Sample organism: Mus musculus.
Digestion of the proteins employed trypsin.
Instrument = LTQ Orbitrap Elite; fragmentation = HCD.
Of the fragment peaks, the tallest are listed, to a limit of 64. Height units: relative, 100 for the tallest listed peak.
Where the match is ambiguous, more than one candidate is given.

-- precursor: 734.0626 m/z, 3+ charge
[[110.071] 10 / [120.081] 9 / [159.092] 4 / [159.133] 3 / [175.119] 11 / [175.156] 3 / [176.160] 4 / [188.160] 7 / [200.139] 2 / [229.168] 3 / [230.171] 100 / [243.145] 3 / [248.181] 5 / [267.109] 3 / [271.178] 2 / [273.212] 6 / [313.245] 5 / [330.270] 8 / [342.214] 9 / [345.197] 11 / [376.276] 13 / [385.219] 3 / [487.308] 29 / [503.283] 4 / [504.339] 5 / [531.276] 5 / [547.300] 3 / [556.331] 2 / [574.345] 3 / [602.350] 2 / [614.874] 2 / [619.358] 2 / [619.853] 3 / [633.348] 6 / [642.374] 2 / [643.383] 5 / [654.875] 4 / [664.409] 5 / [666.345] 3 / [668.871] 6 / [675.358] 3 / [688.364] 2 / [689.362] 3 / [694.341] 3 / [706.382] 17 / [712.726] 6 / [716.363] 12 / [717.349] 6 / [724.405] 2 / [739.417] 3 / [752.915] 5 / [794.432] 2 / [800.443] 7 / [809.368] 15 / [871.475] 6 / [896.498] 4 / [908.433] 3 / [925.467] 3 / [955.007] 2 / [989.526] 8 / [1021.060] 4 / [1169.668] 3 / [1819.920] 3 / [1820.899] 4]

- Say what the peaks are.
  120.08 = immonium F, 159.09 = immonium W, 175.12 = y1, 230.17 = whole tag, 271.18 = y2-17, 345.20 = b1, 385.22 = y3-17, 503.28 = a2, 531.28 = b2, 633.35 = b6(2+), 666.35 = a3, 668.87 = b7(2+), 694.34 = b3, 712.73 = p-64(3+), 752.92 = b9(2+), 800.44 = y7-64, 809.37 = b4, 871.48 = y8-64, 908.43 = b5

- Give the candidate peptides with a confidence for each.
  (tmt)-DWYDVK(tmt)APAM(ox)FNIR (prob. 0.99)

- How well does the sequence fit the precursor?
  Calculated m/z 734.0590 implies an error of +4.9 ppm.

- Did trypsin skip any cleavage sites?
  missed=1; after K6.